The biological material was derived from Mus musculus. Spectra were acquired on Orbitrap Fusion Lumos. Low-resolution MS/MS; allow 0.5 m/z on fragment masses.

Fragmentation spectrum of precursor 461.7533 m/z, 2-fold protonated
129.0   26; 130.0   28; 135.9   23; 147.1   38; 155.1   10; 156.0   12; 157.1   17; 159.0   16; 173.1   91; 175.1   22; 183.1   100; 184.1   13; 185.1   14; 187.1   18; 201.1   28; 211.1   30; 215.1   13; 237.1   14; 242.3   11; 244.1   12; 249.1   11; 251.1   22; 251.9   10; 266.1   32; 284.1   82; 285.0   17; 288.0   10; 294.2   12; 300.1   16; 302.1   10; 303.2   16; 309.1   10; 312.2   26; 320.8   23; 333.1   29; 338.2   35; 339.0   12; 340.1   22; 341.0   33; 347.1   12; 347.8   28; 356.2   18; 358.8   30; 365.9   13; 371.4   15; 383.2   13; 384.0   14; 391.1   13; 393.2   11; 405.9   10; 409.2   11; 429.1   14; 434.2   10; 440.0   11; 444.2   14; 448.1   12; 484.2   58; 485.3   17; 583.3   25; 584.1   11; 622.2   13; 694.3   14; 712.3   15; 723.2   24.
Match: [Ammonia-loss]-QVEVTVHK
Probability: 99%
PTMs: ammonia loss on the N-terminus
Calculated monoisotopic mass: 921.4920 Da
Matched intensity: 36%
Neutral mass: 921.492 Da
Order not shown by the fragments: Q1-V2
Peak annotations:
129.0   26 [y1-H2O]; 130.0   28 [y1-NH3]; 135.9   23 [?]; 147.1   38 [y1]; 155.1   10 [?]; 156.0   12 [?]; 157.1   17 [?]; 159.0   16 [?]; 173.1   91 [?]; 175.1   22 [?]; 183.1   100 [a2]; 184.1   13 [?]; 185.1   14 [?]; 187.1   18 [?]; 201.1   28 [?]; 211.1   30 [b2]; 215.1   13 [?]; 237.1   14 [?]; 242.3   11 [?]; 244.1   12 [?]; 249.1   11 [?]; 251.1   22 [?]; 251.9   10 [?]; 266.1   32 [y2-H2O]; 284.1   82 [y2]; 285.0   17 [?]; 288.0   10 [?]; 294.2   12 [?]; 300.1   16 [?]; 302.1   10 [?]; 303.2   16 [?]; 309.1   10 [?]; 312.2   26 [?]; 320.8   23 [?]; 333.1   29 [?]; 338.2   35 [?]; 339.0   12 [?]; 340.1   22 [b3]; 341.0   33 [?]; 347.1   12 [?]; 347.8   28 [?]; 356.2   18 [?]; 358.8   30 [?]; 365.9   13 [?]; 371.4   15 [?]; 383.2   13 [y3]; 384.0   14 [?]; 391.1   13 [?]; 393.2   11 [?]; 405.9   10 [?]; 409.2   11 [?]; 429.1   14 [?]; 434.2   10 [?]; 440.0   11 [?]; 444.2   14 [?]; 448.1   12 [?]; 484.2   58 [y4]; 485.3   17 [y4 isotope]; 583.3   25 [y5]; 584.1   11 [y5 isotope]; 622.2   13 [?]; 694.3   14 [?]; 712.3   15 [y6]; 723.2   24 [?].